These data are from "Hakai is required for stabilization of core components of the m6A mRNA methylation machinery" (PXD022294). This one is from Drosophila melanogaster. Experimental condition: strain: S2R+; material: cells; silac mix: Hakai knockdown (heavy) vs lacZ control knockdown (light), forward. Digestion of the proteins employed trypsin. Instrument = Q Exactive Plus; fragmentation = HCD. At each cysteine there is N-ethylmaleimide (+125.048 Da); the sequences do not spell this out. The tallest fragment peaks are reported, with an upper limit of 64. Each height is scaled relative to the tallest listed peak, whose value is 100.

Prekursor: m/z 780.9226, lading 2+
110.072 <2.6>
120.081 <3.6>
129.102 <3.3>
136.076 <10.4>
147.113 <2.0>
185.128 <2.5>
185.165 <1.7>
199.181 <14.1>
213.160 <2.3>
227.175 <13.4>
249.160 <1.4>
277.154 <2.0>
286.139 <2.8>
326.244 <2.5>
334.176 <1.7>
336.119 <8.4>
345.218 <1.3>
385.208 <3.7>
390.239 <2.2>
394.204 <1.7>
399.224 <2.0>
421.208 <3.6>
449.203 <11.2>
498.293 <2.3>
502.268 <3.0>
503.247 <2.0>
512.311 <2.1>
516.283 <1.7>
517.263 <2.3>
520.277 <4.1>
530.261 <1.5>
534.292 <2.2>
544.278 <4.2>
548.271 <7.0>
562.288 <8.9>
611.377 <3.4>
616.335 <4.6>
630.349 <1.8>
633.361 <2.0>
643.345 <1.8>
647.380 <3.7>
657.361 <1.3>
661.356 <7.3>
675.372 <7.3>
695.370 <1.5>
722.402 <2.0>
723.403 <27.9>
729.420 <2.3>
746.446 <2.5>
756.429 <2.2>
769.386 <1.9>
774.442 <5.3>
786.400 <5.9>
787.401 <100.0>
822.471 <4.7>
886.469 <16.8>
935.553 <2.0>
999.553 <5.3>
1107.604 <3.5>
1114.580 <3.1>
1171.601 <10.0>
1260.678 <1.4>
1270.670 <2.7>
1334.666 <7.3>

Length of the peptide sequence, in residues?
Peptide length = 14 residues.

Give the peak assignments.
| m/z | ion |
|---|---|
| 136.076 | Imm-Y |
| 185.128 | y1 |
| 185.165 | int LV-CO |
| 199.181 | a2 |
| 213.160 | int LV |
| 227.175 | b2 |
| 249.160 | int LY-CO |
| 277.154 | int LY |
| 286.139 | int GDL |
| 334.176 | int LYG |
| 336.119 | int YGD |
| 385.208 | int GDLV |
| 390.239 | b3 |
| 394.204 | y7 2+ |
| 449.203 | int LYGD |
| 502.268 | y4 |
| 534.292 | a5 |
| 544.278 | b5-H2O |
| 562.288 | b5 |
| 647.380 | a6 |
| 657.361 | b6-H2O |
| 675.372 | b6 |
| 723.403 | y7-CH4SO |
| 746.446 | a7 |
| 756.429 | b7-H2O |
| 769.386 | y7-H2O |
| 774.442 | b7 |
| 787.401 | y7 |
| 822.471 | y8-CH4SO |
| 886.469 | y8 |
| 935.553 | y9-CH4SO |
| 999.553 | y9 |
| 1107.604 | y11-CH4SO |
| 1114.580 | y10 |
| 1171.601 | y11 |
| 1270.670 | y12-CH4SO |
| 1334.666 | y12 |

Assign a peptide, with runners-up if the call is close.
LLYGDLVPTSGM[+15.9949]IR[+10.0083]
Match confidence: 99%

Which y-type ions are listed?
y1, y4, y7, y8, y9, y10, y11 and y12.

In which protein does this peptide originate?
ATP-binding cassette sub-family F member 2 (Dmel\CG9281, Q9VXR5), residues 432 to 445 (shared; other genes: 1).

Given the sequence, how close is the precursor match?
The computed m/z is 780.9201; the error is therefore +3.2 ppm.

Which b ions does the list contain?
b2, b3, b5, b6 and b7.